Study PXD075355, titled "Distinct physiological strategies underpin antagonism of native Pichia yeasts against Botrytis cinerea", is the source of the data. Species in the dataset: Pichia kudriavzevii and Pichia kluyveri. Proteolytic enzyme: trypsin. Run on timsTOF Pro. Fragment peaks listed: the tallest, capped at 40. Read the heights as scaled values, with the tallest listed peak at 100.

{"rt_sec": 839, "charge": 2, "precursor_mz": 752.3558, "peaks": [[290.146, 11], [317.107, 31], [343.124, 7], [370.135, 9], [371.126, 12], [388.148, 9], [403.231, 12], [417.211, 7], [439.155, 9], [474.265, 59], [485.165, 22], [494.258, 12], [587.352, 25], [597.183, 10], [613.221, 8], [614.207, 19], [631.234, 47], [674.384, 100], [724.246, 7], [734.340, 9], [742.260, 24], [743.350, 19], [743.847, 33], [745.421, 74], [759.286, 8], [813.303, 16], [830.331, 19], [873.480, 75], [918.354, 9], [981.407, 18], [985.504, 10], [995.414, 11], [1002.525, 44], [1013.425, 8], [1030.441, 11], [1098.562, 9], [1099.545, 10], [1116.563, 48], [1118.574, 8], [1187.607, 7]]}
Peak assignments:
- 674.384: y6+
- 873.480: y8+
- 745.421: y7+
- 474.265: y4+
- 1116.563: y10+
- 631.234: b6+
- 1002.525: y9+
- 743.847: parent-NH3++
- 317.107: b3+
- 587.352: y5+
- 742.260: b7-NH3+
- 485.165: b5-NH3+
- 830.331: b8+
- 743.350: parent-H2O++
- 614.207: b6-NH3+
- 813.303: b8-NH3+
- 403.231: y3+
- 371.126: b4-NH3+
- 1030.441: b10+
- 290.146: y2+
- 1099.545: y10-NH3+
- 985.504: y9-NH3+
- 388.148: b4+
- 1098.562: y10-H2O+
- 370.135: b4-H2O+
- 1013.425: b10-NH3+
- 613.221: b6-H2O+
- 759.286: b7+
- 1187.607: y11+
Top hit: SNDANEQASIALDR
Match probability: 99%
Modified residues: none; Theoretical neutral mass: 1502.6961 Da; Matched intensity: 88%; Bonds covered: 10 of 13; Source protein: Transaldolase (DAPK24_023870, A0AAV5R3E3); Organism: Pichia kluyveri; Residues the ladder does not order: S1-D3, D13-R14